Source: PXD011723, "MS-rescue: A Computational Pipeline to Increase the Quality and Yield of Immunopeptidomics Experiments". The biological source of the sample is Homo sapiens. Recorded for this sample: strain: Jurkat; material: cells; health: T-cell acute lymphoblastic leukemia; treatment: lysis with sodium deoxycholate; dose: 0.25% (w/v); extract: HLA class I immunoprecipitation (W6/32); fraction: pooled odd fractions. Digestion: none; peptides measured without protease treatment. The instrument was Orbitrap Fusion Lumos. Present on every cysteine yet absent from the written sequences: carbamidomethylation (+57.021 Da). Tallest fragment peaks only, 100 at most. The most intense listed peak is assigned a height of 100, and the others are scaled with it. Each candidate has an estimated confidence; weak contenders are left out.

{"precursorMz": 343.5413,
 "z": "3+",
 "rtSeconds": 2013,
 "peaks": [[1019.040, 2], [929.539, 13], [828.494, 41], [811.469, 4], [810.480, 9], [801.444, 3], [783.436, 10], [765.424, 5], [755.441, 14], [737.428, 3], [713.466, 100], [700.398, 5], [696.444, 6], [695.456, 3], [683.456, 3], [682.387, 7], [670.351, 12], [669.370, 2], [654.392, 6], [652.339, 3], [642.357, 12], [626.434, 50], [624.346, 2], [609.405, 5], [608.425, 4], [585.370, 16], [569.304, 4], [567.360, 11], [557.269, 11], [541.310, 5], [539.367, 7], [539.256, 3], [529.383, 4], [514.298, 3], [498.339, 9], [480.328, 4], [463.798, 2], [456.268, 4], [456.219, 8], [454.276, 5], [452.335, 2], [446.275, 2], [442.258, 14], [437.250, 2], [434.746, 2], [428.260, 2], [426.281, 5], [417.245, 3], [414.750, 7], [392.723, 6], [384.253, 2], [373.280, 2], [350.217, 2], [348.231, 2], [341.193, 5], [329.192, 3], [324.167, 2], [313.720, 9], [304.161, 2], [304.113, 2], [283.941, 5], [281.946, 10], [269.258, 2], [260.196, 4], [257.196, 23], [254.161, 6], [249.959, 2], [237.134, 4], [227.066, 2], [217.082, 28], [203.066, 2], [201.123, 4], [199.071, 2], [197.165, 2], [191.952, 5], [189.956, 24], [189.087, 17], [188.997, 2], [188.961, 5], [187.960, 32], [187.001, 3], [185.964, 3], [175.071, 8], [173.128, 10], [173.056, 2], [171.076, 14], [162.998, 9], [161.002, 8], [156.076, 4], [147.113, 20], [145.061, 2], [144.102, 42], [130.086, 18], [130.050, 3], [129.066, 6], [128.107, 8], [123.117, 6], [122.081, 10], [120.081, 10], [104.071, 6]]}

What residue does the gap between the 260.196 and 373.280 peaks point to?
A difference of 113.084 is observed; it matches leucine or isoleucine (L/I), residue mass 113.084.

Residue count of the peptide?
9 residues in total.

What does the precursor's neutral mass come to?
Subtract 1.00728 from the m/z and multiply the result by 3: 1027.602 Da.

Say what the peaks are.
130.09 [y1-NH3]; 147.11 [y1]; 173.13 [a2]; 201.12 [b2]; 260.20 [y2]; 304.11 [int TDS]; 313.72 [y5^2]; 341.19 [int SPR]; 348.23 [y6-H2O^2]; 373.28 [y3]; 414.75 [y7^2]; 454.28 [int SPRI]; 456.22 [int DSPR]; 456.27 [y8-H2O^2]; 480.33 [int PRIL]; 529.38 [y4]; 609.41 [y5-NH3]; 626.43 [y5]; 695.46 [y6-H2O]; 696.44 [y6-NH3]; 713.47 [y6]; 810.48 [y7-H2O]; 811.47 [y7-NH3]; 828.49 [y7]; 929.54 [y8]

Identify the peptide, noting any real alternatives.
VTDSPRILK [near certain]

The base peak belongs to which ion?
m/z 713.466 = y6; the last 6 residues (SPRILK), charge 1+.

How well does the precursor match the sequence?
The calculated value is m/z 343.5415, and the resulting error is -0.5 ppm.

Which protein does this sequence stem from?
Protein DOP1B (DOP1B, Q9Y3R5), residues 2274 to 2282.

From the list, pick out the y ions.
y1, y2, y3, y4, y5, y6, y7 and y8.